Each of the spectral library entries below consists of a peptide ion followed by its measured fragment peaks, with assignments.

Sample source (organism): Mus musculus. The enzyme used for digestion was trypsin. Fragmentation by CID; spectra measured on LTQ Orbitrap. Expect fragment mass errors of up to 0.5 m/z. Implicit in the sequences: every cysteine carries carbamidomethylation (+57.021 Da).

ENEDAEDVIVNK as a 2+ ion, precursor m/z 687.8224
```text
1228.4:0.12 <b11>
1131.4:0.16 <y10>
1114.4:0.22 <b10>
1098.4:0.07
1097.3:0.17
1096.3:0.45
1079.5:0.04
1016.3:0.05 <b9 13C>
1015.3:0.23 <b9>
1003.4:0.06 <y9 13C>
1002.5:0.32 <y9>
998.3:0.19
997.2:0.86
980.2:0.05
979.2:0.06
971.1:0.04
940.0:0.06
902.3:0.15 <b8>
888.4:0.08 <y8 13C>
887.4:0.33 <y8>
885.0:0.20
884.1:0.87
869.5:0.06 <y8-H2O>
867.2:0.05
866.1:0.09
856.0:0.07
850.5:0.04
835.0:0.04
821.5:0.04
817.4:0.08 <y7 13C>
816.5:0.48 <y7>
803.2:0.06 <b7>
786.2:0.05
785.3:0.19 <b7-H2O>
784.6:0.06
767.3:0.10
757.3:0.05
756.4:0.05
732.1:0.04
717.6:0.04
679.5:0.03
678.4:0.21
676.5:0.04
671.3:0.18
670.0:0.85
666.3:0.07
665.3:0.14
654.7:0.12
653.1:0.05
652.2:0.17
649.4:0.06
642.2:0.04
639.4:0.10
638.4:0.10
631.3:0.05
629.5:0.59
622.1:0.06
609.8:0.04
600.2:0.05
596.3:0.04
590.3:0.04
589.2:0.05
572.3:0.23 <y5>
566.7:0.06
559.4:0.05
558.3:0.04
555.4:0.04
542.1:0.09
541.1:0.40 <b5-H2O>
537.8:0.04
524.0:0.06
523.2:0.07
506.3:0.08
496.4:0.05
488.2:0.04 <b4>
474.5:0.10 <y4 13C>
473.3:1.00 <y4>
470.2:0.20 <b4-H2O>
456.4:0.04
454.2:0.04
453.2:0.05
452.1:0.04
441.9:0.03
435.1:0.04
432.1:0.05
431.0:0.04
430.2:0.05
427.0:0.05
424.6:0.04
415.2:0.04
414.4:0.05
361.2:0.03 <y3 13C>
360.2:0.63 <y3>
356.1:0.05
355.3:0.10 <b3-H2O>
343.3:0.09
338.0:0.04
261.1:0.44 <y2>
227.0:0.04
226.2:0.10 <b2-H2O>
```
How sure: very strong